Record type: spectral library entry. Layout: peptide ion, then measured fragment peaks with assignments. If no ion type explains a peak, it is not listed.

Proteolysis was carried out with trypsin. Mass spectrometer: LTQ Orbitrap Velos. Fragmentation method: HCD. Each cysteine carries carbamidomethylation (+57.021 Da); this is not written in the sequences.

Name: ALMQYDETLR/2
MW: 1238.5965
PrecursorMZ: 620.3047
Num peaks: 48
101.071 10 imm. Q
102.055 2 imm. E
104.053 73 imm. M
112.087 1 imm. R-NH3
136.075 6 imm. Y
157.133 100 a_2
158.092 3 y_1-NH3
175.119 29 y_1
185.128 52 b_2
187.144 2 internal TL-CO
197.129 1 internal TL-H2O
215.139 4 internal TL
217.136 9 internal LM-CO
232.112 1 internal MQ-CO
245.076 5 internal DE
245.132 2 internal LM
260.106 25 internal MQ
264.134 3 internal QY-CO
271.176 6 y_2-NH3
279.097 3 internal YD
288.203 7 y_2
292.129 2 internal QY
316.168 4 b_3
328.112 3 internal DET-H2O
346.124 3 internal DET
371.240 1 y_3-H2O
372.223 3 y_3-NH3
373.187 2 internal LMQ
389.250 16 y_3
390.128 3 internal YDE-H2O
407.158 2 internal QYD
408.139 2 internal YDE
423.168 1 internal MQY
453.718 11 y_7-H2O^2
500.284 4 y_4-H2O
501.265 1 y_4-NH3
509.185 3 internal YDET
518.292 38 y_4
615.307 2 y_5-H2O
616.293 2 y_5-NH3
633.319 34 y_5
779.353 2 y_6-NH3
796.383 88 y_6
906.431 8 y_7-H2O
907.415 30 y_7-NH3
924.442 55 y_7
1038.462 1 y_8-NH3
1055.481 27 y_8
Confidence: 0.99

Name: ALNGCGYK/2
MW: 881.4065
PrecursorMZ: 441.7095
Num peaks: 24
101.106 1 imm. K
129.102 29 y_1-H2O
130.086 12 y_1-NH3
133.043 5 imm. C(cam)
136.075 19 imm. Y
144.076 1 internal NG-CO
147.113 23 y_1
157.133 100 a_2
172.072 5 internal NG
185.128 14 b_2
218.059 7 internal GC
228.134 2 internal LN
275.081 6 internal GCG
310.175 10 y_2
332.102 5 internal NGC
367.197 20 y_3
381.122 2 internal CGY
389.123 4 internal NGCG
527.227 9 y_4
584.249 26 y_5
681.265 20 y_6-NH3
698.292 55 y_6
794.348 4 y_7-NH3
811.379 4 y_7
Confidence: 0.99

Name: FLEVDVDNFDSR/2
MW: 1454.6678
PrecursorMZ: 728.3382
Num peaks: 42
102.055 4 imm. E
112.087 2 imm. R-NH3
120.080 100 imm. F
158.092 2 y_1-NH3
175.118 11 y_1
187.107 5 internal VD-CO
201.123 15 internal EV-CO
211.108 4 internal EV-H2O
215.102 5 internal VD
215.138 7 internal LE-CO
229.117 3 internal EV
230.076 2 internal DN
233.164 94 a_2
243.133 11 internal LE
245.124 3 y_2-NH3
261.159 47 b_2
262.149 51 y_2
263.102 1 internal FD
326.134 5 internal EVD-H2O
329.146 1 internal VDN
330.127 2 internal DVD
344.145 5 internal EVD
359.163 1 y_3-H2O
360.149 2 y_3-NH3
377.176 4 y_3
390.201 15 b_3
444.170 1 internal DVDN
457.227 1 internal LEVD
507.218 1 y_4-NH3
524.245 4 y_4
621.262 4 y_5-NH3
638.287 29 y_5
736.291 3 y_6-NH3
753.314 21 y_6
852.381 27 y_7
949.404 1 y_8-H2O
950.380 2 y_8-NH3
967.409 32 y_8
1066.477 7 y_9
1177.511 4 b_10-NH3
1195.520 27 y_10
1308.594 3 y_11
Confidence: 0.99